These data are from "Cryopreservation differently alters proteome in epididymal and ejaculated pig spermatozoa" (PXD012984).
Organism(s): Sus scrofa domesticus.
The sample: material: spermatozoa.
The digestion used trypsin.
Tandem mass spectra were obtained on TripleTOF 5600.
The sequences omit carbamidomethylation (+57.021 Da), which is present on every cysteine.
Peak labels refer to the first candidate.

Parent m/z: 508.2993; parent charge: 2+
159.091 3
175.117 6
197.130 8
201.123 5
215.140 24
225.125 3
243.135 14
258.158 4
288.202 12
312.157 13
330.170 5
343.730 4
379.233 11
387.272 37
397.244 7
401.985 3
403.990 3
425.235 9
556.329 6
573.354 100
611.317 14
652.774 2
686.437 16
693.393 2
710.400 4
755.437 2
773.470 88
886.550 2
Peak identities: y1 +R = 175.12, y2 +L = 288.20, y3 +V = 387.27, y4 +W = 573.35, y5 +L = 686.44, y6 +S = 773.47, y7 +L = 886.55, b2 +EL = 243.14, b3 +S = 330.17, y4-NH3 = 556.33, b2-H2O = 225.13, b3-H2O = 312.16, b4-H2O = 425.24, b5-H2O = 611.32, b6-H2O = 710.40, a2 = 215.14, internal LS = 201.12, Imm-W = 159.09
Likeliest peptide: ELSLWVLR, probability 0.99
Modifications: none
Elemental formula: C48H78N12O12
Theoretical neutral mass: 1014.5862 Da
Mass error: -2.1 ppm
Share of listed intensity explained: 89%
Cleavages seen: 7 of 7
Order not shown by the fragments: none